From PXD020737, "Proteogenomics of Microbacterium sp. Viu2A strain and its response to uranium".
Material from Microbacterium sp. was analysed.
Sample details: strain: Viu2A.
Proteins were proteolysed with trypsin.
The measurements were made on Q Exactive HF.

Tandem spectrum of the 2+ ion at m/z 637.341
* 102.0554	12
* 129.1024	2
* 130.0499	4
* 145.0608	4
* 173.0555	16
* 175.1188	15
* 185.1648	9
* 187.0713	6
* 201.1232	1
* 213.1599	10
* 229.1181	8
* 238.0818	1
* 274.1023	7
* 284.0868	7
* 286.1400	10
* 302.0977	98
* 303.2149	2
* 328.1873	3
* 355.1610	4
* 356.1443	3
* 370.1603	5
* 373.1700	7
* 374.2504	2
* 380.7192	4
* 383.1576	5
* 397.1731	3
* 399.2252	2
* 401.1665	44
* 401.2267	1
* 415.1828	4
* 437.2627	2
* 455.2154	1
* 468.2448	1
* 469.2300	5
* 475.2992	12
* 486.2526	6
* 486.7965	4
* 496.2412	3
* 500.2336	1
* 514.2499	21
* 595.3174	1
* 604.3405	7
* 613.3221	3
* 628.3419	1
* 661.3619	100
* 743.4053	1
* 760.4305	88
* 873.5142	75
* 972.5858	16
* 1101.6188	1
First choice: DGEVLVGETAKR
Conf.: confident
Modifications: none
Elemental formula: C53H92N16O20
Intensity explained: 94%
Stretches of unproven order: D1-G2
Labelled peaks:
* 102.0554	12 E immonium
* 129.1024	2 ?
* 130.0499	4 ?
* 145.0608	4 a2
* 173.0555	16 b2
* 175.1188	15 y1
* 185.1648	9 VL-CO internal
* 187.0713	6 GE internal
* 201.1232	1 EV-CO internal
* 213.1599	10 VL internal
* 229.1181	8 EV internal
* 238.0818	1 ?
* 274.1023	7 a3
* 284.0868	7 b3-H2O
* 286.1400	10 GEV internal
* 302.0977	98 b3
* 303.2149	2 y2
* 328.1873	3 ?
* 355.1610	4 ?
* 356.1443	3 ?
* 370.1603	5 ?
* 373.1700	7 a4
* 374.2504	2 y3
* 380.7192	4 y7++
* 383.1576	5 b4-H2O
* 397.1731	3 ?
* 399.2252	2 GEVL internal
* 401.1665	44 b4
* 401.2267	1 ?
* 415.1828	4 ?
* 437.2627	2 y8++
* 455.2154	1 ?
* 468.2448	1 ?
* 469.2300	5 ?
* 475.2992	12 y4
* 486.2526	6 a5
* 486.7965	4 y9++
* 496.2412	3 b5-H2O
* 500.2336	1 ?
* 514.2499	21 b5
* 595.3174	1 ?
* 604.3405	7 y5
* 613.3221	3 b6
* 628.3419	1 ?
* 661.3619	100 y6
* 743.4053	1 y7-NH3
* 760.4305	88 y7
* 873.5142	75 y8
* 972.5858	16 y9
* 1101.6188	1 y10